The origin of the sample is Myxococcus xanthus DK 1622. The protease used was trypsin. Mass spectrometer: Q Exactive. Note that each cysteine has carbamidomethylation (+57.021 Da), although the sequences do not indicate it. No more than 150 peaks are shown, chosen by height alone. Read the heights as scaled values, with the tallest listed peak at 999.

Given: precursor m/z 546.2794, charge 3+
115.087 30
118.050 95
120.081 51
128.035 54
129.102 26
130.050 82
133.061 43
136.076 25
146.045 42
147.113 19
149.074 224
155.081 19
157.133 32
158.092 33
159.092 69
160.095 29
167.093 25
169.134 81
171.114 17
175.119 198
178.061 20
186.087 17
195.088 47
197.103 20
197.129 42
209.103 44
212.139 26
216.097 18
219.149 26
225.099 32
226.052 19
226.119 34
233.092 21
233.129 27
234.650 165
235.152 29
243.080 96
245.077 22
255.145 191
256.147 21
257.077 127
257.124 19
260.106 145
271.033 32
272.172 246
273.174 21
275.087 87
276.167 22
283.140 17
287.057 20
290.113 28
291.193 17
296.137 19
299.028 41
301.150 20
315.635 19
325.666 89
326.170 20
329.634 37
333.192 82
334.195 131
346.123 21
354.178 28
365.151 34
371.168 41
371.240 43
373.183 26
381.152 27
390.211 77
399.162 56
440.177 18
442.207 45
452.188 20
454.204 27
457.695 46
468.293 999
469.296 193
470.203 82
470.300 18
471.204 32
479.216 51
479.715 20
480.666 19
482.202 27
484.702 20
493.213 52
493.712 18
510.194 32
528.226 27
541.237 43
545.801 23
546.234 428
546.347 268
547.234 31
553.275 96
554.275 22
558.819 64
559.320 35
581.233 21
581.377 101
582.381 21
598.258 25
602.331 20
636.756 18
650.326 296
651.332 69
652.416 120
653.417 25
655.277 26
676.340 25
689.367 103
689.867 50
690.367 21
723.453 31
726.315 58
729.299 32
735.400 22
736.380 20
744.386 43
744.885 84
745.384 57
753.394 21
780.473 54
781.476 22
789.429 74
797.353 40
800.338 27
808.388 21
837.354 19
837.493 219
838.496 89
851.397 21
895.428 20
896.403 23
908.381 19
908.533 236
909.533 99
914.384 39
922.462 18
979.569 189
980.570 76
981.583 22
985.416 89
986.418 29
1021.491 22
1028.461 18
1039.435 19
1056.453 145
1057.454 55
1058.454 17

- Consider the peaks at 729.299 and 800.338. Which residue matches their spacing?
  The gap equals 71.039 and corresponds to alanine (A), which has a residue mass of 71.037.

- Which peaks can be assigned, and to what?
  468.293: y4, 272.172: y2, 908.533: y10, 837.493: y9, 175.119: y1, 469.296: y4 M+1, 255.145: y2-NH3, 979.569: y11, 234.650: y4²⁺, 260.106: b2, 1056.453: b12, 652.416: y6, 689.367: y15²⁺, 581.377: y5, 909.533: y10 M+1, 243.080: b2-NH3, 985.416: b11, 838.496: y9 M+1, 744.885: y16-NH3²⁺, 169.134: internal PV-CO, 980.570: y11 M+1, 558.819: y12²⁺, 745.384: y16-NH3²⁺ M+1, 399.162: internal SSSH, 1057.454: b12 M+1, 780.473: y8, 493.213: b11²⁺, 689.867: y15²⁺ M+1, 457.695: b10²⁺, 209.103: internal HA, 744.386: y16-H2O²⁺, 371.240: y3, 197.129: internal PV, 914.384: b10, 329.634: b6²⁺, 559.320: y12²⁺ M+1, 365.151: b7²⁺, 158.092: y1-NH3, 729.299: b7, 225.099: internal SH, 723.453: y7, 235.152: y4²⁺ M+1, 986.418: b11 M+1, 800.338: b8, 653.417: y6 M+1, 781.476: y8 M+1, 690.367: y15²⁺ M+2, 753.394: y16²⁺, 582.381: y5 M+1, 273.174: y2 M+1, 256.147: y2-NH3 M+1, 484.702: b11-NH3²⁺, 602.331: y13²⁺, 197.103: internal SH-CO, 296.137: internal SHA, 257.124: internal AAGG, 1039.435: b12-NH3, 493.712: b11²⁺ M+1, 470.300: y4 M+2, 1028.461: a12, 216.097: internal QS, 186.087: internal AGG, 1058.454: b12 M+2, 291.193: y5²⁺

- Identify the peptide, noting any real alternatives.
  MQSSSHAAGGAALPVPR
How sure: 99%

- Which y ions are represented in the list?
  y1, y2, y3, y4, y5, y6, y7, y8, y9, y10, y11, y12, y13, y15 and y16.

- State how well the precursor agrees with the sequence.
  Taking 546.2790 as the calculated m/z, the error equals +0.8 ppm.

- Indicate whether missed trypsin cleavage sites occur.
  None were missed.

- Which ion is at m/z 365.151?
  m/z 365.151: b7²⁺, the first 7 residues (MQSSSHA), charge 2+.